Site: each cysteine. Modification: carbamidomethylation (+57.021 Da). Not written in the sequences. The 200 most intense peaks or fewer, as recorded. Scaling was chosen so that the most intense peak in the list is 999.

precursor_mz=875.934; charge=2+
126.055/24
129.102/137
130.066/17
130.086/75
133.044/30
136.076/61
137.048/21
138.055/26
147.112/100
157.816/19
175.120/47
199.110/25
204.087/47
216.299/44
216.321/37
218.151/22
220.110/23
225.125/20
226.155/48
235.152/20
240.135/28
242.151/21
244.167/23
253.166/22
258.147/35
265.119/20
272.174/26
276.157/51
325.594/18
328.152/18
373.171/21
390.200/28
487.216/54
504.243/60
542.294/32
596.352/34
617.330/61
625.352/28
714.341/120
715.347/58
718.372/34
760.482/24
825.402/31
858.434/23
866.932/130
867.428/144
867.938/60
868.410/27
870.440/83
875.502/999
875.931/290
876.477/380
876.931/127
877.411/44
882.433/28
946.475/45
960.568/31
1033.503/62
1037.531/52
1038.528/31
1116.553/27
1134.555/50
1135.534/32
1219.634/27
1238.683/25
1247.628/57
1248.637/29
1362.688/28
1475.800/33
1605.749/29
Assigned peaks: 129.102 is y1-H2O; 130.086 is y1-NH3; 136.076 is immonium Y; 147.112 is y1; 258.147 is y2-H2O; 265.119 is int YT; 276.157 is y2; 373.171 is y3-NH3; 390.200 is y3; 487.216 is y4-NH3; 504.243 is y4; 542.294 is b4; 617.330 is y5; 714.341 is b6; 715.347 is b6 M+1; 718.372 is y6; 866.932 is precursor-H2O++; 867.428 is precursor-H2O++ M+1; 867.938 is precursor-H2O++ M+2; 870.440 is b8; 1033.503 is b9; 1037.531 is y9; 1038.528 is y9 M+1; 1116.553 is b10-H2O; 1134.555 is b10; 1135.534 is y10-NH3; 1219.634 is a11; 1247.628 is b11; 1248.637 is b11 M+1
Putative IDs:
  (ac)-LRTEGDGVYTLNNEK, probability 0.70
  something else, probability 0.30
Precursor neutral mass: 1749.853 Da

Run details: Sampled organism(s): Homo sapiens. Sample details: material: wound fluid; clinical group: fingertip amputation wound; treatment: silicone finger cap. Digestion protease: trypsin. For these measurements the instrument was Q Exactive HF.